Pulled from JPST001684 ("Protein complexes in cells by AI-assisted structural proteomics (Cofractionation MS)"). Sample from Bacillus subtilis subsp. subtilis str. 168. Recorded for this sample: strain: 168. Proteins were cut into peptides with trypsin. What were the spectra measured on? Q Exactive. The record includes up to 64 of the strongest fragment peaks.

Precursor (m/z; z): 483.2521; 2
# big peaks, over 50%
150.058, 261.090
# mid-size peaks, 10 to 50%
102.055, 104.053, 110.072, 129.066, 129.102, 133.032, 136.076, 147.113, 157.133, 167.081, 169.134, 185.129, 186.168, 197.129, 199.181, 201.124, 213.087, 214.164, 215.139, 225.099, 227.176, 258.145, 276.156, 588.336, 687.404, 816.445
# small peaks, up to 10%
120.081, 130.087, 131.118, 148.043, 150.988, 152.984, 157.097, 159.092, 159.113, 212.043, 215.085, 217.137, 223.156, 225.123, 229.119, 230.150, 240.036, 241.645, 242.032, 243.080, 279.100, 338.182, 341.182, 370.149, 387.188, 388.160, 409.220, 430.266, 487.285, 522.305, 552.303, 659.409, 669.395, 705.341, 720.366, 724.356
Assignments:
102.055	immonium E
104.053	immonium M
150.058	y1+
230.150	b2+
258.145	int. VTG
261.090	y2-H2O+
279.100	y2+
387.188	int. TGVE
430.266	b4+
588.336	b6+
659.409	a7+
669.395	b7-H2O+
687.404	b7+
816.445	b8+
Shortlist:
- KTTVTGVEM: 98%
Mods: none; Molecular formula: C40H72N10O15S; Calculated monoisotopic mass: 964.4899 Da; Precursor mass error: -0.3 ppm; Share of listed intensity explained: 36%; Bonds covered: 5 of 8; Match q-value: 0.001; Organism: Bacillus subtilis; Measured neutral mass: 964.490 Da